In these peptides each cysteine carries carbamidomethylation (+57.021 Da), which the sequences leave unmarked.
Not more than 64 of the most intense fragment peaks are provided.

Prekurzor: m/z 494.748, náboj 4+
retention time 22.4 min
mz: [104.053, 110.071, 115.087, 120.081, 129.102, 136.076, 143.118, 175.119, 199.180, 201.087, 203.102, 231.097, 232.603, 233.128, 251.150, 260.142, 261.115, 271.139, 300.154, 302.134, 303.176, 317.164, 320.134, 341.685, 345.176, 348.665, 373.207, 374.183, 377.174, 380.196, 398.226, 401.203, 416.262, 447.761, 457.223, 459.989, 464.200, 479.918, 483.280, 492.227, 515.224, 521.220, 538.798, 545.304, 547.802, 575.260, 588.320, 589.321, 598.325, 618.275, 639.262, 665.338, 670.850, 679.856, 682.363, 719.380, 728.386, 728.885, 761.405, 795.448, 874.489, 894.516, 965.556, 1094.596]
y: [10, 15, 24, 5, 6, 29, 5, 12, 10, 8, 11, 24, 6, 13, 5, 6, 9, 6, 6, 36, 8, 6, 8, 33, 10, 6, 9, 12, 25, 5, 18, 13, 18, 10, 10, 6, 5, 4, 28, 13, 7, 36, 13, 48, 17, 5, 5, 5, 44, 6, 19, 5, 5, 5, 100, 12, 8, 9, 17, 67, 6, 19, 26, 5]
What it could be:
1) MK(gg)M(ox)PYTEAVIHEIQR (moderate)
2) M(ox)K(gg)MPYTEAVIHEIQR (very low)
The peaks do not settle the modification site.
Precursor neutral mass: 1974.963 Da
Fragment ions (first sequence):
175.119 → y1
303.176 → y2
416.262 → y3
545.304 → y4
682.363 → y5
341.685 → y5 2+
795.448 → y6
398.226 → y6 2+
894.516 → y7
447.761 → y7 2+
965.556 → y8
483.280 → y8 2+
1094.596 → y9
547.802 → y9 2+
598.325 → y10 2+
679.856 → y11 2+
728.386 → y12 2+
374.183 → b2
521.220 → b3
261.115 → b3 2+
618.275 → b4
665.338 → y5-NH3
538.798 → y9-H2O 2+
589.321 → y10-H2O 2+
670.850 → y11-H2O 2+
719.380 → y12-H2O 2+
457.223 → b3-CH4SO
201.087 → int(EA)
203.102 → int(TE-CO)
231.097 → int(TE)
251.150 → int(IH)
300.154 → int(EAV)
302.134 → int(TEA)
401.203 → int(TEAV)
104.053 → immonium M
110.071 → immonium H
136.076 → immonium Y
728.885 → y12 2+ 13C

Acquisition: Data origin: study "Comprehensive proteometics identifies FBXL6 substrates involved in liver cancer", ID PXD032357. The sample was obtained from Mus musculus. Recorded for this sample: material: liver tissue; health: hepatocellular carcinoma. Protein digestion was performed with trypsin. Instrument: Orbitrap Fusion; fragmentation: HCD.